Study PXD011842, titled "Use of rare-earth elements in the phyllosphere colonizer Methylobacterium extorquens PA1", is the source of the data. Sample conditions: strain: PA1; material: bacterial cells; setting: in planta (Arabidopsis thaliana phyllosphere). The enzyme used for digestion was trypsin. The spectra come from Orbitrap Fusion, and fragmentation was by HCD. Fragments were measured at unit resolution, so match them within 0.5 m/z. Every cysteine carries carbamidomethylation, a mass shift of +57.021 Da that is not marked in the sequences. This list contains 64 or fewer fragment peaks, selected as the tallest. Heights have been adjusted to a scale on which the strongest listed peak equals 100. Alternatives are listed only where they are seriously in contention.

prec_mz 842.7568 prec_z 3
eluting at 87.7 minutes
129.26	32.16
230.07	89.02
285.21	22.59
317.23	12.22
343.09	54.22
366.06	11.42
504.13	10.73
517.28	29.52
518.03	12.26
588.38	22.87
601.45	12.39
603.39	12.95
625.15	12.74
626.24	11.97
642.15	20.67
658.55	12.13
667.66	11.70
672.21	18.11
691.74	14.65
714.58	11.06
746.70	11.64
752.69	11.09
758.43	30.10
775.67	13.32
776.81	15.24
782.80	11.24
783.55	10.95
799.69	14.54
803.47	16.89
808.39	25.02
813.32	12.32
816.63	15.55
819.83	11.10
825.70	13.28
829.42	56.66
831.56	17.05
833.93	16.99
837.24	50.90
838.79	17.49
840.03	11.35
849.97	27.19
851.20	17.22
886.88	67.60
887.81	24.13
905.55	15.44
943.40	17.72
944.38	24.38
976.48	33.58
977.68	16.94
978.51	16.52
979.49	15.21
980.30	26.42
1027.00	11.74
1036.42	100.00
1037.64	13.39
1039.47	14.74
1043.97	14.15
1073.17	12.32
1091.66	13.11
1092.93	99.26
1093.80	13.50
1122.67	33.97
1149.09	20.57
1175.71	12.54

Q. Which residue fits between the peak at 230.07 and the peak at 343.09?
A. Subtraction gives 113.02, which matches the residue mass of leucine or isoleucine (L/I) (113.08).

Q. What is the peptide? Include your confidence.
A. DNLLDAIAHGDGDKDFAGLATVAAR 0.99

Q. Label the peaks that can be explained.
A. b2 (230.07); y3 (317.23); b3 (343.09); y5 (517.28); y6 (588.38); y12-H2O^2 (601.45); b6 (642.15); y8 (758.43); b15^2 (775.67); b8-H2O (808.39); y9 (829.42); y18^2 (886.88); y19^2 (943.40); y10 (976.48); y10+i (977.68); y21^2 (1036.42); y11 (1091.66); y22^2 (1092.93); y23^2 (1149.09)

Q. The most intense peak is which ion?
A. Ion: y21^2. m/z: 1036.42. Corresponds to the last 21 residues (DAIAHGDGDKDFAGLATVAAR), charge 2+.

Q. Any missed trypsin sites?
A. 1, after K14.